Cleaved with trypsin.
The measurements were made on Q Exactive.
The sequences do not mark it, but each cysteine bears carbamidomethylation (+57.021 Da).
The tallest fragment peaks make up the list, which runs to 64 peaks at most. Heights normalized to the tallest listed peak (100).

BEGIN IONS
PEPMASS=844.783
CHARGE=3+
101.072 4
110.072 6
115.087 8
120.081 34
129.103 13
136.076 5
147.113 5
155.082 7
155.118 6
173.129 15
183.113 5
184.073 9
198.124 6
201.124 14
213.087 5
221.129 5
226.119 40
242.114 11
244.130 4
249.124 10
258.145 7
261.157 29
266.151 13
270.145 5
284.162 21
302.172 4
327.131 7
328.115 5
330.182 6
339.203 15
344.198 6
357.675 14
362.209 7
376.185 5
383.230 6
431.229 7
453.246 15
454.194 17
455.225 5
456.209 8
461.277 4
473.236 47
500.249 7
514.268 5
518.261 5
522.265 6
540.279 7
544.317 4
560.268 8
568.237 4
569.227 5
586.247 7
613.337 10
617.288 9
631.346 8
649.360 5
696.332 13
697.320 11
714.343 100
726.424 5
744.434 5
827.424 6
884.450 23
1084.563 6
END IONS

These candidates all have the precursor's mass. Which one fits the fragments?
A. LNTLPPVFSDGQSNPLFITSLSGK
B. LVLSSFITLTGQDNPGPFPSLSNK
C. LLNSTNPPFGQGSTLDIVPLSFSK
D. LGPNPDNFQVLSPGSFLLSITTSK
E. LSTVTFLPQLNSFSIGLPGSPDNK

E
b and y ions matched to peaks: 2 for A, 3 for B, 1 for C, 1 for D and 14 for E.

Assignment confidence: 0.99
Ions assigned:
101.072: immonium Q
120.081: immonium F
129.103: y1-H2O
147.113: y1
155.082: int(PG)
173.129: a2
183.113: b2-H2O
198.124: int(PQ-CO)
201.124: b2
213.087: int(PD)
221.129: int(TF-CO)
226.119: int(PQ)
242.114: int(PGS)
244.130: y2-NH3
249.124: int(TF)
258.145: int(SIG)
261.157: y2
284.162: b3-H2O
302.172: b3
327.131: int(PDN)
339.203: int(LPQ)
344.198: int(TFL-H2O)
357.675: y7 2+
362.209: int(TFL)
376.185: y3
383.230: b4-H2O
453.246: int(PQLN)
454.194: int(PGSPD)
455.225: y4-H2O
456.209: y4-NH3
461.277: int(VTFL)
473.236: y4
540.279: int(PQLNS)
560.268: y5
568.237: int(PGSPDN)
617.288: y6
631.346: b6-H2O
649.360: b6
696.332: y7-H2O
697.320: y7-NH3
714.343: y7
744.434: b7-H2O
827.424: y8
884.450: y9
1084.563: y11